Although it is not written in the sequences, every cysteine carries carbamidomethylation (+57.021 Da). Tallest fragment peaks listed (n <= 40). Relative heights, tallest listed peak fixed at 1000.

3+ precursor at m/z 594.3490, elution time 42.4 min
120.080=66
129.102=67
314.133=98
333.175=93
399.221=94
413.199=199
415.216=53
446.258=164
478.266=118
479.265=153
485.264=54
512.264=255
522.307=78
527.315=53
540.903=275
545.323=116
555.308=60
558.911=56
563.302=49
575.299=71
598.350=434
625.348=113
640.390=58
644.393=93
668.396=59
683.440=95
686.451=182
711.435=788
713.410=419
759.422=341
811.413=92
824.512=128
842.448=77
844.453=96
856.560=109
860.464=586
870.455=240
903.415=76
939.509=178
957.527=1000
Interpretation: AKGVELLLPTDVVIADK
Estimated confidence: 0.99
Modifications: none
Backbone bonds with an ion: 11 of 16
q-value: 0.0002
Residues the ladder does not order: A1-V4, A15-K17
Fragment ions: 333.175 (y3); 446.258 (y4); 545.323 (y5); 644.393 (y6); 759.422 (y7); 860.464 (y8); 957.527 (y9); 479.265 (y9++); 713.410 (y13++); 485.264 (b5); 598.350 (b6); 711.435 (b7); 824.512 (b8); 668.396 (b13++); 129.102 (y1-H2O); 527.315 (y5-H2O); 842.448 (y8-H2O); 939.509 (y9-H2O); 120.080 (b3-H2O++); 683.440 (a7); 314.133 (int. PTD); 399.221 (int. GVEL); 413.199 (int. PTDV); 415.216 (int. TDVV); 512.264 (int. PTDVV); 625.348 (int. PTDVVI)

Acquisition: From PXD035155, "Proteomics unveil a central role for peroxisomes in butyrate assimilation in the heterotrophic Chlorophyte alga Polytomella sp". Organism of origin: Polytomella sp. SAG 198.80. Digest: trypsin. These spectra were measured on Q Exactive HF.